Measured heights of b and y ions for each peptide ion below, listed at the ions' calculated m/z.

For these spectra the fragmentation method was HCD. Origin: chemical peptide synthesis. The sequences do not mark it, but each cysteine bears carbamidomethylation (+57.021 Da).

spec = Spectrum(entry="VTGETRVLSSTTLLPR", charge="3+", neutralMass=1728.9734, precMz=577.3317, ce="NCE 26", mz=[201.123,272.172,372.206,385.256,428.748,498.340,599.388,644.336,672.404,700.435,736.925,743.405,765.436,778.438,787.467,815.960,856.489,874.499,943.521,1030.553], int=[18,3,2,7,2,9,9,2,9,3,3,12,100,2,3,57,4,6,2,2], assignment=["b2","y2","b7^2+","y3","b8^2+","y4","y5","b6","y12^2+","y6","y13^2+","b7","y14^2+","b15^2+","y7","y15^2+","b8","y8","b9","b10"])

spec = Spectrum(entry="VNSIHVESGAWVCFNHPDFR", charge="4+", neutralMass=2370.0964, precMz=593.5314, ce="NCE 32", mz=[175.119,214.119,267.637,301.151,322.187,336.167,393.188,459.877,466.722,534.267,546.738,551.294,596.272,650.362,653.297,671.326,689.311,690.992,720.002,720.340,724.830,753.341,758.017,779.405,785.369,796.857,861.378,866.437,910.912,923.458,932.437,979.442,994.495,1092.468,1180.575,1191.536,1377.616], int=[9,11,3,3,100,5,2,1,7,52,32,10,28,5,19,14,12,2,7,11,2,6,12,3,14,8,12,3,11,5,15,7,12,20,4,8,2], assignment=["y1","b2","y4^2+","b3","y2","y5^2+","y6^2+","y10^3+","y7^2+","y4","y8^2+","b5","y9^2+","b6","y16^3+","y5","y10^2+","y17^3+","y18^3+","b13^2+","y11^2+","y12^2+","y19^3+","b7","y6","y13^2+","y14^2+","b8","y15^2+","b9","y7","y16^2+","b10","y8","b11","y9","y10"])

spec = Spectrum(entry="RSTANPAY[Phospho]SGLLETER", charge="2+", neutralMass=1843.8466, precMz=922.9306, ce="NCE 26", mz=[175.119,244.140,345.188,405.209,416.225,530.268,534.252,647.336,801.364,817.441,941.388,1085.441,1147.503,1198.525,1311.609,1315.593,1429.636,1440.652,1601.721,1670.742,1688.753], int=[50,24,6,42,21,100,27,18,9,8,20,6,7,21,20,76,20,33,20,8,7], assignment=["y1","b2","b3","y3","b4","b5","y4","y5","y14^2+","y7","b8","b10","y9","b11","b12","y11","y12","b13","y14","b15","y15"])

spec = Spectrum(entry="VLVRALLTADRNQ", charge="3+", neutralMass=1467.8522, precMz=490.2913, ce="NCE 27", mz=[147.076,213.160,234.668,261.119,270.187,302.146,326.729,352.670,383.271,409.212,417.220,433.795,468.329,532.247,539.366,579.323,603.284,604.877,628.857,652.450,661.899,685.399,704.332,765.535,817.416,866.582], int=[8,35,1,3,4,12,21,28,5,4,14,9,3,60,12,7,72,4,100,59,5,40,64,40,8,6], assignment=["y1","b2","b4^2+","y2","b5^2+","y5^2+","b6^2+","y6^2+","b7^2+","y7^2+","y3","b8^2+","b4","y4","b5","y10^2+","y5","b11^2+","y11^2+","b6","b12^2+","y12^2+","y6","b7","y7","b8"])

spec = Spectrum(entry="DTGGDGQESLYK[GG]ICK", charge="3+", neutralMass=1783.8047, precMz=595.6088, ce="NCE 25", mz=[147.113,217.082,307.143,331.125,331.686,413.218,420.228,469.760,513.276,577.797,631.232,641.827,662.365,670.337,727.851,756.362,760.274,784.872,825.429,835.396,847.306,938.513,1025.545,1154.587], int=[4,25,12,2,2,6,9,2,2,1,2,2,11,9,11,17,1,100,20,1,2,7,13,8], assignment=["y1","b2","y2","b4","y4^2+","y5^2+","y3","y6^2+","y7^2+","y8^2+","b7","y9^2+","y4","y10^2+","y11^2+","y12^2+","b8","y13^2+","y5","y14^2+","b9","y6","y7","y8"])

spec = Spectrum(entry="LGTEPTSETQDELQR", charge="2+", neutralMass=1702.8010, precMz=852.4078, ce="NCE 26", mz=[171.113,175.119,272.160,303.178,401.203,416.262,545.304,599.304,652.310,660.331,686.336,716.831,767.355,788.390,795.866,815.378,889.437,1018.480,1105.512,1159.511,1206.560,1288.554,1303.612,1432.655], int=[4,6,12,5,25,7,8,4,88,7,2,10,3,7,4,4,21,11,17,3,10,1,100,3], assignment=["b2","y1","b3","y2","b4","y3","y4","b6","y11^2+","y5","b7","y12^2+","y13^2+","y6","y14^2+","b8","y7","y8","y9","b11","y10","b12","y11","y12"])

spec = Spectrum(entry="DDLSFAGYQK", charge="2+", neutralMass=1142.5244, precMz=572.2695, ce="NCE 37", mz=[147.113,231.061,275.171,344.145,431.177,438.235,495.256,566.293,713.362,800.394,913.478], int=[34,87,50,31,9,26,65,99,66,100,21], assignment=["y1","b2","y2","b3","b4","y3","y4","y5","y6","y7","y8"])

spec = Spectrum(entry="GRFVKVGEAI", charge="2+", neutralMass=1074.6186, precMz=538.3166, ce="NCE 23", mz=[132.102,203.139,214.130,361.198,389.203,437.251,460.267,472.769,488.271,588.362,616.366,687.430,715.435,744.452,862.503,873.494], int=[5,14,9,3,10,47,32,100,6,17,5,24,3,5,10,10], assignment=["y1","y2","b2","b3","y4","b8^2+","b4","b9^2+","y5","b5","y6","b6","y7","b7","y8","b8"])

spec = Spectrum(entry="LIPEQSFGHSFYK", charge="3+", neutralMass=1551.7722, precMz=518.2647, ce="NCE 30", mz=[147.113,227.175,310.176,341.171,443.216,457.245,486.732,544.277,550.762,615.283,663.809,681.336,738.357,885.425,972.457,1100.516,1229.559], int=[13,23,9,3,52,4,4,12,9,11,100,6,14,8,19,13,6], assignment=["y1","b2","y2","y5^2+","y7^2+","y3","y8^2+","y4","y9^2+","y10^2+","y11^2+","y5","y6","y7","y8","y9","y10"])

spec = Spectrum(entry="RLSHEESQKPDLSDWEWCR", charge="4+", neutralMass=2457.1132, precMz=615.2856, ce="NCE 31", mz=[175.119,247.645,261.118,312.167,335.150,357.224,376.688,398.207,418.679,420.204,436.549,474.244,484.233,494.283,497.894,503.255,521.229,541.597,548.281,603.624,623.326,650.271,654.321,710.863,746.338,752.369,754.379,811.892,836.351,839.401,853.883,904.932,918.404,951.378,967.459,1038.410,1095.554,1151.494,1363.574], int=[31,13,7,29,25,9,25,5,10,14,19,17,5,31,6,12,100,47,20,21,10,76,19,12,17,17,19,70,44,8,9,17,10,26,20,24,11,5,11], assignment=["y1","b4^2+","y3^2+","b5^2+","y2","b3","b6^2+","b10^3+","y5^2+","b7^2+","b11^3+","b12^3+","b8^2+","b4","y11^3+","b13^3+","y3","b14^3+","b9^2+","b15^3+","b5","y4","b11^2+","b12^2+","y11^2+","b6","b13^2+","b14^2+","y5","b7","y13^2+","b15^2+","y14^2+","y6","b8","y7","b9","y8","y10"])

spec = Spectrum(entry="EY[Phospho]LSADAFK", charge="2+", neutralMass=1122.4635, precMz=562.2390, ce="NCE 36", mz=[147.113,294.181,365.218,373.080,480.245,486.164,551.282,638.314,751.398,994.428], int=[66,71,54,24,37,4,36,100,39,5], assignment=["y1","y2","y3","b2","y4","b3","y5","y6","y7","y8"])

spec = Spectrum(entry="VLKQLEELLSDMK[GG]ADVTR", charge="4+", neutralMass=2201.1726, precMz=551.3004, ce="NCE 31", mz=[175.119,213.160,276.167,341.255,356.224,375.235,402.222,420.745,467.742,469.313,477.287,490.262,525.256,561.299,568.772,582.397,625.314,634.858,664.014,681.856,701.709,711.440,746.377,803.437,840.483,931.470,934.477,953.567,1049.504,1136.536], int=[7,14,18,4,12,21,21,12,43,6,9,47,13,100,70,7,52,5,30,17,13,11,11,27,36,5,6,25,12,15], assignment=["y1","b2","y2","b3","b6^2+","y3","y6^2+","b7^2+","y7^2+","b4","b8^2+","y4","y8^2+","y5","y9^2+","b5","y10^2+","b11^2+","y16^3+","y11^2+","y17^3+","b6","y12^2+","y6","b7","y15^2+","y7","b8","y8","y9"])